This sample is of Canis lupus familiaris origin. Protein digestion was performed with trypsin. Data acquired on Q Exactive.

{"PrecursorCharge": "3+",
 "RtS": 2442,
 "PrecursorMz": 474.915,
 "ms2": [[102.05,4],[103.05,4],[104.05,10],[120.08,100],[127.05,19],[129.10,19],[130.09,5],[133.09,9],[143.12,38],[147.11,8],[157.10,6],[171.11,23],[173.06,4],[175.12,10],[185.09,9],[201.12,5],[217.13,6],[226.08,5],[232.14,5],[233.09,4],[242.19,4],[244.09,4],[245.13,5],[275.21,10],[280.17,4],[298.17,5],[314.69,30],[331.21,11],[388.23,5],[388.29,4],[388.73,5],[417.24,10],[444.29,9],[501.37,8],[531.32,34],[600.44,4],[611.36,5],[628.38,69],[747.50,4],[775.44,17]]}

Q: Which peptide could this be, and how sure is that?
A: GDMENEFVLIKK
Posterior probability: 0.99

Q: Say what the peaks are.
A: 102.05 imm(E) | 104.05 imm(M) | 120.08 imm(F) | 129.10 y1-H2O+ | 130.09 y1-NH3+ | 147.11 y1+ | 173.06 b2+ | 275.21 y2+ | 388.29 y3+ | 501.37 y4+ | 600.44 y5+ | 747.50 y6+

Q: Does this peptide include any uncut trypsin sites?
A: Missed cleavage count: 1; located after K11.

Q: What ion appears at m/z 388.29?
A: For m/z 388.29, the assignment is y3+: the last 3 residues (IKK), charge 1+.

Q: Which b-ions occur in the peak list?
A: b2.

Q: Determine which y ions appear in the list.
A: y1, y2, y3, y4, y5 and y6.